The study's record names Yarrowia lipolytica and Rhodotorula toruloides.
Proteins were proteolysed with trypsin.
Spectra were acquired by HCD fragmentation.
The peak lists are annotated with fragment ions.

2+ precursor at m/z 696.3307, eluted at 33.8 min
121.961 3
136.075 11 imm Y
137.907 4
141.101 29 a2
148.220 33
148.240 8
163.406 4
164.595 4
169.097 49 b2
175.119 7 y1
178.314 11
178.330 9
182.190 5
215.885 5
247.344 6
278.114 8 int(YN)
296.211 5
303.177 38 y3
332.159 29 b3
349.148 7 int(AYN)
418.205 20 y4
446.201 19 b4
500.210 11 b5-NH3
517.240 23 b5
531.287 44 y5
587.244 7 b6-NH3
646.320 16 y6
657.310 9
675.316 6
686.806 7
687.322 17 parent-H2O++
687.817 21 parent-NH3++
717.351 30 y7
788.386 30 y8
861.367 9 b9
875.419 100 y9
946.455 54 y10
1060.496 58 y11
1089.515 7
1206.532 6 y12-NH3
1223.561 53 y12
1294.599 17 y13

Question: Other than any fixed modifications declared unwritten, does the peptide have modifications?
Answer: No, nothing to report.

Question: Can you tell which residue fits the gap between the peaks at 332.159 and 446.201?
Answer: Measured gap 114.042 versus residue mass 114.043: a match to asparagine (N).

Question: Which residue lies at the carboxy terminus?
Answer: Residue: arginine (R).

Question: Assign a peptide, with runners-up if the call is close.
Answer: PAYNASAADLDGAR
Match confidence: 99%